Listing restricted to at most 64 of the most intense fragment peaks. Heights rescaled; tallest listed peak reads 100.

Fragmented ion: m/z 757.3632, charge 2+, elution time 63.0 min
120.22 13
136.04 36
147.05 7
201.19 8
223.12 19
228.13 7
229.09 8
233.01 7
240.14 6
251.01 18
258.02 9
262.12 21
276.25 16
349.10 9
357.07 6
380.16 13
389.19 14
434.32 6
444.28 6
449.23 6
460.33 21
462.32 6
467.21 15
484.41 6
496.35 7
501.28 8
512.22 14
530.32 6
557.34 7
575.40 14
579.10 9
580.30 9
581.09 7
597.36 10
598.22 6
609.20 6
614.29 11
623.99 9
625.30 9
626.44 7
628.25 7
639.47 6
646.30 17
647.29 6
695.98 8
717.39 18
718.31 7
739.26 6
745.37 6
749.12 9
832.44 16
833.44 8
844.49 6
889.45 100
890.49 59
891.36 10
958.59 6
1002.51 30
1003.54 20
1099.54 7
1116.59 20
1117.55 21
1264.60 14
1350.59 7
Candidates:
1) YSFNLTAAADAIEQ	99%
Formula: C67H100N16O24
Precursor mass error: +1.5 ppm
Matched intensity: 57%
Bond coverage: 11 of 13
Cleavage: one end was not made by the enzyme
Residues the ladder does not order: Y1-S2, T6-A7
Peak assignments:
120.22,F immonium
147.05,y_1
223.12,a_2
233.01,b_2-H2O
251.01,b_2
276.25,y_2
380.16,b_3-H2O
389.19,y_3
460.33,y_4
512.22,b_4
557.34,y_5-H2O
575.40,y_5
597.36,a_5
625.30,b_5
628.25,y_6-H2O
646.30,y_6
647.29,y_6 isotope
717.39,y_7
718.31,y_7 isotope
889.45,y_9
890.49,y_9 isotope
1002.51,y_10
1003.54,y_10 isotope
1099.54,y_11-NH3
1116.59,y_11

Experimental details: Digested with trypsin. Spectra were acquired by HCD fragmentation; the instrument was Orbitrap Fusion. Low-resolution MS/MS; allow 0.5 m/z on fragment masses.